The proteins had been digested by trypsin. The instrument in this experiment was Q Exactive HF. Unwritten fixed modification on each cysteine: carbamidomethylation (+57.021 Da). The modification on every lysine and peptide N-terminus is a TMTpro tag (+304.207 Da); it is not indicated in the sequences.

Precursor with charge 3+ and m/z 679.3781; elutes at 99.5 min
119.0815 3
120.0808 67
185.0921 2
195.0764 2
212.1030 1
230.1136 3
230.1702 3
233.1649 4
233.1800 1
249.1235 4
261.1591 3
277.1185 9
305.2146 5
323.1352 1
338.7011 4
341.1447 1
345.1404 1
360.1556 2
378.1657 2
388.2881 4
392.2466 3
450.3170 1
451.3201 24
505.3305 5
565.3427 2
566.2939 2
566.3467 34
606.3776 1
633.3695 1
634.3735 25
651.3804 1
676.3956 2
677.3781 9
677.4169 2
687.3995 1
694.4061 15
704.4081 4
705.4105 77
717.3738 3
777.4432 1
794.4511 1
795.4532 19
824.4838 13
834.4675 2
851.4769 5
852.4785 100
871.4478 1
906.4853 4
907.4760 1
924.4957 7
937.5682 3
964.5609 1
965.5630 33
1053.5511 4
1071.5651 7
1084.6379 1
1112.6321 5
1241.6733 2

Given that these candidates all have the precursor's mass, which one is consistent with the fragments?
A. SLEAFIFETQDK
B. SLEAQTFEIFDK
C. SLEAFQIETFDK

A.

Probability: 0.99
Peak assignments:
y1	451.3201
y2	566.3467
y3	694.4061
y4	795.4532
y5	924.4957
y6	1071.5651
b1	392.2466
b2	505.3305
b3	634.3735
b4	705.4105
b5	852.4785
b6	965.5630
b7	1112.6321
b8	1241.6733
y3-H2O	676.3956
y3-NH3	677.3781
y3-H2O++	338.7011
y4-H2O	777.4432
y5-H2O	906.4853
y5-NH3	907.4760
y6-H2O	1053.5511
b4-H2O	687.3995
b5-H2O	834.4675
a3	606.3776
a4	677.4169
a5	824.4838
a6	937.5682
a7	1084.6379
internal-TQ-H2O	212.1030
internal-TQ	230.1136
internal-FI-CO	233.1649
internal-FE-CO	249.1235
internal-FI	261.1591
internal-FE	277.1185
internal-TQD	345.1404
internal-FET-H2O	360.1556
internal-FET	378.1657
immonium F	120.0808
tag ion	305.2146